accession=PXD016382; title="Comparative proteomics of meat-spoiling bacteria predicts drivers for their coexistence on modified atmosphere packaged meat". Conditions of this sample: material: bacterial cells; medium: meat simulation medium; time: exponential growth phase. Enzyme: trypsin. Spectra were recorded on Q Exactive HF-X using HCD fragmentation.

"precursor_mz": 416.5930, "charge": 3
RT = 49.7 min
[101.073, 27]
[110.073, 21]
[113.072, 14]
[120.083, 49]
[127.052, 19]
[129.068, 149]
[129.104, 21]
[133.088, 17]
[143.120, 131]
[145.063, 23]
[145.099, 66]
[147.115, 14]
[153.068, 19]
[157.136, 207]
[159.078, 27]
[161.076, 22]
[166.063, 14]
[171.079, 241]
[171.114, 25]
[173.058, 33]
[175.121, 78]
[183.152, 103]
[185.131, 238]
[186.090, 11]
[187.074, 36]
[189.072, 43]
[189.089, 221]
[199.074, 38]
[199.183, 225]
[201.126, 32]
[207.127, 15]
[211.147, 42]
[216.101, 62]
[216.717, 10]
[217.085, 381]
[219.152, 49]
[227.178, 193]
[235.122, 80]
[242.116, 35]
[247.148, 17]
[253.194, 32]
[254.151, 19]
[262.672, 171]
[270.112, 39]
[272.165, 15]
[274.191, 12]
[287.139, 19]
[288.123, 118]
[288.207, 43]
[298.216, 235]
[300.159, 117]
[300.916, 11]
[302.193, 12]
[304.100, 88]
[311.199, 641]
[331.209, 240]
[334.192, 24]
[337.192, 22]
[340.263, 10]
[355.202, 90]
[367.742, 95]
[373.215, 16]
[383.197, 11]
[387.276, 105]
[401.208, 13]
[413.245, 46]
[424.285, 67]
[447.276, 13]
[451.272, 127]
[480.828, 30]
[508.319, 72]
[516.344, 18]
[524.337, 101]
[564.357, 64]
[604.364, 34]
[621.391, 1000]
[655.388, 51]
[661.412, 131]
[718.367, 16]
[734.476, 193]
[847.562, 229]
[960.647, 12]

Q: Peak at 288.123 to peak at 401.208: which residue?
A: Gap of 113.085 observed, consistent with residue mass 113.084 for leucine or isoleucine (L/I).

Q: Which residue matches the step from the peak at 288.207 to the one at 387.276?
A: The residue matching the gap of 99.069 is valine (V), residue mass 99.068.

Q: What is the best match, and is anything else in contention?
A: {"TN(+0.98)AILLPHVIR": "98%"}

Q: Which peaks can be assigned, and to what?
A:
175.121 → y1
288.207 → y2
387.276 → y3
524.337 → y4
262.672 → y4 2+
621.391 → y5
311.199 → y5 2+
734.476 → y6
367.742 → y6 2+
847.562 → y7
424.285 → y7 2+
960.647 → y8
480.828 → y8 2+
516.344 → y9 2+
217.085 → b2
288.123 → b3
401.208 → b4
604.364 → y5-NH3
199.074 → b2-H2O
270.112 → b3-H2O
383.197 → b4-H2O
189.089 → a2
373.215 → a4
157.136 → internal AI-CO
159.078 → internal N(+0.98)A-CO
183.152 → internal LP-CO
185.131 → internal AI
187.074 → internal N(+0.98)A
199.183 → internal IL-CO
207.127 → internal PH-CO
211.147 → internal LP
227.178 → internal IL
235.122 → internal PH
298.216 → internal AIL
300.159 → internal N(+0.98)AI
334.192 → internal PHV
340.263 → internal ILL
413.245 → internal N(+0.98)AIL
447.276 → internal LPHV
110.073 → immonium H

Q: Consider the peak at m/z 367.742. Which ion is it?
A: mz=367.742; ion=y6 2+; description=the last 6 residues (LPHVIR), charge 2+

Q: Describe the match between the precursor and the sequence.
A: Compared with the calculated m/z (416.5872), the error amounts to +13.9 ppm.

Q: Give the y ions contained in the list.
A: y1, y2, y3, y4, y5, y6, y7, y8 and y9.